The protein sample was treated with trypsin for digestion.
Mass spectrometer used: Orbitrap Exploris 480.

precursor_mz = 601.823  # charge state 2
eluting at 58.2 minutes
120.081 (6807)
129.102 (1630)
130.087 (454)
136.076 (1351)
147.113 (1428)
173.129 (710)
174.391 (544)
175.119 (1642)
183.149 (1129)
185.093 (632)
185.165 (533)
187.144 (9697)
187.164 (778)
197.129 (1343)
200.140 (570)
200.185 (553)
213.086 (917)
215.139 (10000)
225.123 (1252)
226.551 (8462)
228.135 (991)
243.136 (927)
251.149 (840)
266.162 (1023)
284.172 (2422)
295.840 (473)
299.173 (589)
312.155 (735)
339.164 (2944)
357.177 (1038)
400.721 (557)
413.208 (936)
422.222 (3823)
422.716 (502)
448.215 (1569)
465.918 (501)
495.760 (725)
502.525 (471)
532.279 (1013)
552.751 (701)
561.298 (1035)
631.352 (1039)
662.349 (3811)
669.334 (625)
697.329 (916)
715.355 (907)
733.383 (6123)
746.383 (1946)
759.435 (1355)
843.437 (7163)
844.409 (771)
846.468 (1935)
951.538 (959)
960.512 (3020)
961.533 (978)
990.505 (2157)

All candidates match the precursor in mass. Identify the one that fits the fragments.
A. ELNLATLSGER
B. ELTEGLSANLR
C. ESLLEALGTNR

A fits best. Matching b and y ions: 9 for A, 3 for B and 2 for C.

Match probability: 0.99
Marked peaks: 175.12 = y1+ | 215.14 = a2+ | 225.12 = b2-H2O+ | 243.14 = b2+ | 299.17 = internal NLA | 339.16 = b3-H2O+ | 357.18 = b3+ | 448.22 = y4+ | 561.30 = y5+ | 662.35 = y6+ | 733.38 = y7+ | 846.47 = y8+ | 960.51 = y9+